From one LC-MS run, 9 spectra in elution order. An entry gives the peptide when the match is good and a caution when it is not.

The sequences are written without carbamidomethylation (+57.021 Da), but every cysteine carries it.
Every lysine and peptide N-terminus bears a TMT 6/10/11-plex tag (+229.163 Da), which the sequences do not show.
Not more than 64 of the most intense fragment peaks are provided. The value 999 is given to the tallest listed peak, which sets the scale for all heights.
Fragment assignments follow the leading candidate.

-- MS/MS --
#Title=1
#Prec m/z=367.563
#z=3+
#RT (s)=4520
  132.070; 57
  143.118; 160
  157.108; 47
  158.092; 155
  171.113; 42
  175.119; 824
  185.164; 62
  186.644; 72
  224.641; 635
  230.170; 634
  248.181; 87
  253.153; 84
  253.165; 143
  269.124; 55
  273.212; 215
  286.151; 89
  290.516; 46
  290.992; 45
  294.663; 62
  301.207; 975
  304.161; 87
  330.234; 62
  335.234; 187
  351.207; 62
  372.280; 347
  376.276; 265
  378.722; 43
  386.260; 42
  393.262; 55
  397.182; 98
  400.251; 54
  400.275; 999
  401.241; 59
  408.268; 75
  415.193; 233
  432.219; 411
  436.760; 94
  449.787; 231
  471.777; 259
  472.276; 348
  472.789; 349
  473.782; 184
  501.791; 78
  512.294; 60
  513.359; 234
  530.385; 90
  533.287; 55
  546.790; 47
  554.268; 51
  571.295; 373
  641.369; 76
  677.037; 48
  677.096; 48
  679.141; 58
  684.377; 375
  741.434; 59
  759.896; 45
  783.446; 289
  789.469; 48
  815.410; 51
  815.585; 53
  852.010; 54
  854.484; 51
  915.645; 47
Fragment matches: 400.275: b2, 301.207: b1, 175.119: y1, 230.170: whole tag, 432.219: y3, 684.377: y5-NH3, 571.295: y4-NH3, 372.280: a2, 783.446: y6-NH3, 513.359: b3, 415.193: y3-NH3, 273.212: a1, 335.234: b4 2+, 158.092: y1-NH3, 286.151: y2-H2O, 304.161: y2, 294.663: y4 2+, 351.207: y5 2+, 157.108: y1-H2O
Rank 1: AVLRQER
Estimated confidence: 0.95
Formula: C44[13C]4H86N15[15N]O13 | Intensity explained: 58% | Protein match: Phosphatidate cytidylyltransferase 1 (CDS1, Q92903) | Protein's organism: Homo sapiens

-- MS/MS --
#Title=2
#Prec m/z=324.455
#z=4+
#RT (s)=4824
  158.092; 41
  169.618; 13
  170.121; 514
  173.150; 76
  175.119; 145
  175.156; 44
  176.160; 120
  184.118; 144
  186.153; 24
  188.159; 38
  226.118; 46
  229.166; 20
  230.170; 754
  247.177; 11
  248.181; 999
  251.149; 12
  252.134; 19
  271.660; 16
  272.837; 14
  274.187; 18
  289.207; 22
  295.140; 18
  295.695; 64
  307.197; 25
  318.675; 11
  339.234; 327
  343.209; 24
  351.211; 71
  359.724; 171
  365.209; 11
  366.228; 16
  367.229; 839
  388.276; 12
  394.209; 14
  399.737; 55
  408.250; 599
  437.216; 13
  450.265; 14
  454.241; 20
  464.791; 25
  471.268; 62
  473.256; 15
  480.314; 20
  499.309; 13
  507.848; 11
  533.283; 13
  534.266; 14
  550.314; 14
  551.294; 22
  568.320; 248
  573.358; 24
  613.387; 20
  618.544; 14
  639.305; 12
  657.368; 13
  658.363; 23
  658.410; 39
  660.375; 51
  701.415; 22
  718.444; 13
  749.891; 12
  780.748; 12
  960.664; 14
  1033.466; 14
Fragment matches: 367.229: b1, 230.170: whole tag, 408.250: y5 2+, 339.234: a1, 359.724: y4 2+, 175.119: y1, 184.118: b1 2+, 351.211: y4-NH3 2+, 399.737: y5-NH3 2+, 158.092: y1-NH3, 464.791: y6 2+, 701.415: y4-NH3, 480.314: b2, 718.444: y4
Rank 1: HLPKDAR
Estimated confidence: 0.60
Other candidates: anything else (prob. 0.40)

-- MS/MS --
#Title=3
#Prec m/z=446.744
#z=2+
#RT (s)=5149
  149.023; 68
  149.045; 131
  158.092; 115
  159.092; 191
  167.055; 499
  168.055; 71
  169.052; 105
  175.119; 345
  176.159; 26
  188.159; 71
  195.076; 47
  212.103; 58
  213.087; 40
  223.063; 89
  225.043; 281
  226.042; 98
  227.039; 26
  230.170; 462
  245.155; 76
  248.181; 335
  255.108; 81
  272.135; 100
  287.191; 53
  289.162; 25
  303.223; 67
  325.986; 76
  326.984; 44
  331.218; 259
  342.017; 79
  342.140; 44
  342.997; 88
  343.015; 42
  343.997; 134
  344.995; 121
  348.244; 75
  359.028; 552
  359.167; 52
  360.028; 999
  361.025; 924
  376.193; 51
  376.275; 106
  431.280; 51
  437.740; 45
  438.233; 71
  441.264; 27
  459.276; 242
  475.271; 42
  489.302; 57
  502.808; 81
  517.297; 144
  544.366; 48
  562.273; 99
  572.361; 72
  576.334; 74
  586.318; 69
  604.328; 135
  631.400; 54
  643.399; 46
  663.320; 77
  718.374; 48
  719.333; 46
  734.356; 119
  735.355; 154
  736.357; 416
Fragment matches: -
Rank 1: none found

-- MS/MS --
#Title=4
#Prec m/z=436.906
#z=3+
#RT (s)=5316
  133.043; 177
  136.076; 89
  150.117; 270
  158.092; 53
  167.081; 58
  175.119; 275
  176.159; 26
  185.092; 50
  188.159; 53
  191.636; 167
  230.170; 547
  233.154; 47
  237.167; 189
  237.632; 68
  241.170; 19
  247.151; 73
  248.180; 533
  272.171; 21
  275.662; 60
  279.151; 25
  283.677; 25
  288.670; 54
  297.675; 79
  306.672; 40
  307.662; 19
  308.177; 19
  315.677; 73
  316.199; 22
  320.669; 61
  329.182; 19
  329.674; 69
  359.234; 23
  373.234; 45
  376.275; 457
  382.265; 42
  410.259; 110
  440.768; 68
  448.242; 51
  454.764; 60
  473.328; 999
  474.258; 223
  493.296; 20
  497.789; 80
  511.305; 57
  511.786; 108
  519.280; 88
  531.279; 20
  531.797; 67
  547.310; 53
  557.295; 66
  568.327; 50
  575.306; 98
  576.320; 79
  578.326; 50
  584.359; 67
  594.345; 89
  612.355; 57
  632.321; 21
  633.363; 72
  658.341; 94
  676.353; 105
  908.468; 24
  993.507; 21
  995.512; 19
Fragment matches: 473.328: y2, 230.170: whole tag, 376.275: y1, 474.258: b2, 237.167: y2 2+, 133.043: Imm-C(cam), 410.259: b2-CH4SO, 676.353: b4, 575.306: b3, 658.341: b4-H2O, 633.363: y3, 557.295: b3-H2O, 612.355: b4-CH4SO, 511.305: b3-CH4SO, 547.310: a3
Rank 1: PM[+15.9949]TTCPK
Estimated confidence: 0.70
Other candidates: anything else (prob. 0.30)

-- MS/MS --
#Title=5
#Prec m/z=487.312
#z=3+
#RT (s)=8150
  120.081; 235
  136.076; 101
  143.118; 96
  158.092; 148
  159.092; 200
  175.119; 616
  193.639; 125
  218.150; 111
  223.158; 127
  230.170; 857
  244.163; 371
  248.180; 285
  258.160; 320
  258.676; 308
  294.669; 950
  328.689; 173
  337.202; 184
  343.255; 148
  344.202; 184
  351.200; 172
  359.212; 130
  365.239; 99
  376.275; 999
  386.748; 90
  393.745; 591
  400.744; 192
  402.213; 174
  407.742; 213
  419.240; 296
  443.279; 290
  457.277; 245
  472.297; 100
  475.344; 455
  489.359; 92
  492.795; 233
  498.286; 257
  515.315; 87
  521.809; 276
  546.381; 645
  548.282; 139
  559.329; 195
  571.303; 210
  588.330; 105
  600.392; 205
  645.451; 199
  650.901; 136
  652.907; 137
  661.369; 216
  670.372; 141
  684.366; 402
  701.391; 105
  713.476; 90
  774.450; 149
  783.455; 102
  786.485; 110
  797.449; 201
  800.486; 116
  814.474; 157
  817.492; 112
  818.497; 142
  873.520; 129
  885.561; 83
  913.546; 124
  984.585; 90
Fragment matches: 376.275: y1, 230.170: whole tag, 800.486: b6, 588.330: b4
Rank 1: GAMVVLRAGK
Estimated confidence: 0.30
Other candidates: anything else (prob. 0.70)

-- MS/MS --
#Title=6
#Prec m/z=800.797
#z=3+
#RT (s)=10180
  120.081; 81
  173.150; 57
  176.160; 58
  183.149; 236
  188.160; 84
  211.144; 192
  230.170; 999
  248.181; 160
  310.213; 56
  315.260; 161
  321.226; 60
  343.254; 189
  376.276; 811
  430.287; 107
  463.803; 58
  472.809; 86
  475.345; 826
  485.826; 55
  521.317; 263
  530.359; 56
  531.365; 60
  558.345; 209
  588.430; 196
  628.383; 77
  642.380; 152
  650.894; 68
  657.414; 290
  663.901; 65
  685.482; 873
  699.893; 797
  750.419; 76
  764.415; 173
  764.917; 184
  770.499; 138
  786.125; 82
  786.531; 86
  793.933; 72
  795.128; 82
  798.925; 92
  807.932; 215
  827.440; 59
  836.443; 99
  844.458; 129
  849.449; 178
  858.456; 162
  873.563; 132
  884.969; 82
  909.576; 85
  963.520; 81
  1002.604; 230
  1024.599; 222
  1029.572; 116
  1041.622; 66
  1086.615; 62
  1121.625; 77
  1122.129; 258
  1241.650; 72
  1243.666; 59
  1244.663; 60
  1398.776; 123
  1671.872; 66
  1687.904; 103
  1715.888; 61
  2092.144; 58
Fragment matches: 230.170: whole tag, 685.482: y4, 475.345: y2, 376.276: y1, 699.893: b10 2+, 657.414: b4, 521.317: b7 2+, 183.149: int(PI-CO), 1002.604: y7, 1024.599: b7-NH3, 807.932: b12 2+, 558.345: b3, 588.430: y3, 211.144: int(PI), 343.254: b1, 764.917: b11 2+ 13C, 849.449: b13-H2O 2+, 764.415: b11 2+, 858.456: b13 2+, 315.260: a1, 642.380: b9 2+, 770.499: b5, 873.563: y6, 1398.776: b10, 1029.572: y16 2+, 430.287: b2, 1687.904: a13, 798.925: b12-H2O 2+, 786.531: y5, 909.576: b6-NH3, 795.128: p-NH3 3+, 963.520: b15 2+, 1041.622: b7, 1715.888: b13, 463.803: b6 2+, 310.213: int(PIV)
Rank 1: LSQVLRDLEDESTPIVK
Estimated confidence: 0.99
Formula: C100[13C]8H184N24[15N]2O34 | Intensity explained: 80% | Protein match: Endoplasmic reticulum transmembrane helix translocase (ATP13A1, Q9HD20) | Protein's organism: Homo sapiens

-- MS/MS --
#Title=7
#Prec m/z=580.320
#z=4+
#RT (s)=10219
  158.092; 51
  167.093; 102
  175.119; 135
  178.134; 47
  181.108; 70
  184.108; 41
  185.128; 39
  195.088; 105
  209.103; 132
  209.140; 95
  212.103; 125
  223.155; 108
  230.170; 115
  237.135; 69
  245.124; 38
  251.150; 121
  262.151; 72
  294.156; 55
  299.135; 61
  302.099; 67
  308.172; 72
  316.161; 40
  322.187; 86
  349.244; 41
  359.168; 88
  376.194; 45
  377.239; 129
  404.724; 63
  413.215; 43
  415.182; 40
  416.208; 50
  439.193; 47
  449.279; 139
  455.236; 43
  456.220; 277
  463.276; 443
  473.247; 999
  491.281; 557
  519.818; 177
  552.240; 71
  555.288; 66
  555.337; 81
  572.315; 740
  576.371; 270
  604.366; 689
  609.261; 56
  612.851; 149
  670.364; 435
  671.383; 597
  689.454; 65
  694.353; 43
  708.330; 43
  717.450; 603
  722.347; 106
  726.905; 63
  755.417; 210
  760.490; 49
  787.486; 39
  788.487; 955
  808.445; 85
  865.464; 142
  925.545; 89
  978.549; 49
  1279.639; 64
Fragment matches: -
Rank 1: none found

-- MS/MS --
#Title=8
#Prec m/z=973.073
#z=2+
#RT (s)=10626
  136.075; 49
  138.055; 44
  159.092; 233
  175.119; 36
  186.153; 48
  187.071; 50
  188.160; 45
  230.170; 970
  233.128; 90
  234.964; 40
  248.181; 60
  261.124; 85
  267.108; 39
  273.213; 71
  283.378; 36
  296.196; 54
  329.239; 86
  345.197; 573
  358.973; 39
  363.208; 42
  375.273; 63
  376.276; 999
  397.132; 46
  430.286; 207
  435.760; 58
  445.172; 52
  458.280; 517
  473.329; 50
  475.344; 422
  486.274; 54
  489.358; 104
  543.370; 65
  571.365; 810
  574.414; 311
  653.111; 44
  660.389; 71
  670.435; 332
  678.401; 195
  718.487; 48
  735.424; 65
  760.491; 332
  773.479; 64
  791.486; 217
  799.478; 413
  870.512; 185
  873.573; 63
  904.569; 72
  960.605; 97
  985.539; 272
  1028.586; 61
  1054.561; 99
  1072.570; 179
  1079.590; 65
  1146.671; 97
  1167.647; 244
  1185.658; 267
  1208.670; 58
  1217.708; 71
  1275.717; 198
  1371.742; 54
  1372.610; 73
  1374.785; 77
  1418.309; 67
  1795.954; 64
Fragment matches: 376.276: y1, 230.170: whole tag, 571.365: b3, 345.197: b1, 458.280: b2, 475.344: y2, 799.478: b5, 760.491: y4, 670.435: b4, 574.414: y3, 985.539: b7, 1185.658: b9, 1167.647: b9-H2O, 159.092: Imm-W, 430.286: a2, 1275.717: y9, 870.512: b6, 1072.570: b8, 1054.561: b8-H2O, 960.605: y6, 1146.671: y8, 1374.785: y10, 543.370: a3, 735.424: y11-H2O 2+, 873.573: y5, 1371.742: b10, 486.274: int(SLWV), 187.071: int(AD)
Rank 1: DILVEADSLWVVK
Estimated confidence: 0.99
Formula: C85[13C]8H151N17[15N]2O25 | Intensity explained: 77% | Protein match: Serine/threonine-protein kinase 38 (STK38, Q15208) | Protein's organism: Homo sapiens

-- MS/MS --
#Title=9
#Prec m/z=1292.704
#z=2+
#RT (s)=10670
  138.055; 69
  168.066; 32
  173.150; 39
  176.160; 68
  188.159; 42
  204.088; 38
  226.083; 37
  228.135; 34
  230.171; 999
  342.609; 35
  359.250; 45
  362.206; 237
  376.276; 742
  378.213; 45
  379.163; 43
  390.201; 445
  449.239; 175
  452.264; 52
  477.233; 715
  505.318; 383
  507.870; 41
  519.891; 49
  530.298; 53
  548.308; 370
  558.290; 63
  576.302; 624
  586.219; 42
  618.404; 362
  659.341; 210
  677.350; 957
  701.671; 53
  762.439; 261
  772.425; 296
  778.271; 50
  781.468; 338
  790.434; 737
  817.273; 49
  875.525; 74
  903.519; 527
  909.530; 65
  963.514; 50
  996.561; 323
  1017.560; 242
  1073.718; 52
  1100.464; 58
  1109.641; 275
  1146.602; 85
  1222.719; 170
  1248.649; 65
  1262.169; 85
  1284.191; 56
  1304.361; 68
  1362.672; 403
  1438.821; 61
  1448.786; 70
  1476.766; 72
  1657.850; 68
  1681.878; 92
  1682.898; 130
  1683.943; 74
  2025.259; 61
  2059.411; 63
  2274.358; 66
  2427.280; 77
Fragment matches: 230.171: whole tag, 677.350: b4, 376.276: y1, 790.434: b5, 477.233: b2, 576.302: b3, 903.519: b6, 390.201: b1, 1362.672: b10, 505.318: y2, 548.308: a3, 618.404: y3, 781.468: y4, 996.561: y6, 772.425: b5-H2O, 1109.641: y7, 762.439: a5, 1017.560: b7, 362.206: a1, 659.341: b4-H2O, 449.239: a2, 1222.719: y8, 1681.878: y12, 1146.602: b8, 875.525: a6, 909.530: y5, 558.290: b3-H2O, 1284.191: p-NH3 2+, 359.250: y1-NH3, 379.163: int(SQY), 228.135: int(LN)
Rank 1: CSVTLLNETDILSQYLEK
Estimated confidence: 0.99
Formula: C108[13C]8H192N24[15N]2O37S | Intensity explained: 84% | Protein match: Metastasis-associated protein MTA2 (MTA2, O94776) | Protein's organism: Homo sapiens

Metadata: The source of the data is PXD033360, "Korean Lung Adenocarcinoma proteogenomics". The sample analysed here came from Homo sapiens. The sample: material: lung tissue; clinical group: never-smoker lung adenocarcinoma without EGFR or ALK alteration; extract: tryptic peptides, high-pH reversed-phase fraction, global proteome; fraction: 22. Proteins were digested with trypsin. Fragmentation was carried out by HCD, with Q Exactive as the instrument.